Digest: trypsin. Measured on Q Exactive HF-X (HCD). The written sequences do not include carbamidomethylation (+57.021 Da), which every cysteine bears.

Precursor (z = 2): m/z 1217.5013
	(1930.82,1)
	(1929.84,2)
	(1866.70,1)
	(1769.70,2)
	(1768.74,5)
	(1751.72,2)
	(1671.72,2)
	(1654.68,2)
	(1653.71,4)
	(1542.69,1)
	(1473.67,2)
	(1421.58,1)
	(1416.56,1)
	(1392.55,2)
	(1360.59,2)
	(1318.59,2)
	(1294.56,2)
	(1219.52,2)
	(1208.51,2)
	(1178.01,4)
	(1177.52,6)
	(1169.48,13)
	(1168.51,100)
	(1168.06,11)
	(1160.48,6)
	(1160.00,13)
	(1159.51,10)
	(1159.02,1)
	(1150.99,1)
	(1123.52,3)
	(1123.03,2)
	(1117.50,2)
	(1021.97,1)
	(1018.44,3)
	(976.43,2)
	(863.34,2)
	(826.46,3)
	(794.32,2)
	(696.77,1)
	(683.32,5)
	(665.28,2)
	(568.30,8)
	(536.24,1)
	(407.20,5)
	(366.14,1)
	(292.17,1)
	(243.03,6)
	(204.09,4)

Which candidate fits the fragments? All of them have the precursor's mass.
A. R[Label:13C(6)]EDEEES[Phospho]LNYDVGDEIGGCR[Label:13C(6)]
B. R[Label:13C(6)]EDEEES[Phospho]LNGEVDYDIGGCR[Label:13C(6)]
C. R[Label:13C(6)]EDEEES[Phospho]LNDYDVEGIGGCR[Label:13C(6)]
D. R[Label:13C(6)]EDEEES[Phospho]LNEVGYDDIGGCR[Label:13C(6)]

R[Label:13C(6)]EDEEES[Phospho]LNEVGYDDIGGCR[Label:13C(6)] (D). The matched b and y ions number 10 for A, 11 for B, 10 for C and 14 for D.

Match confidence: 99%
Annotated peaks: [(1168.51, "precursor-H3PO4++"), (568.30, "y5"), (1768.74, "b15-H3PO4"), (683.32, "y6"), (407.20, "b3"), (1653.71, "b14-H3PO4"), (1018.44, "y9"), (863.34, "b7-H3PO4"), (794.32, "b6"), (1117.50, "y10"), (1769.70, "y15"), (1473.67, "y13"), (1219.52, "b10-H3PO4"), (1360.59, "y12"), (976.43, "b8-H3PO4"), (665.28, "b5"), (1671.72, "y15-H3PO4"), (1751.72, "y15-H2O"), (1318.59, "b11-H3PO4"), (1542.69, "y14-H3PO4"), (536.24, "b4"), (292.17, "b2"), (1866.70, "b15"), (1416.56, "b11")]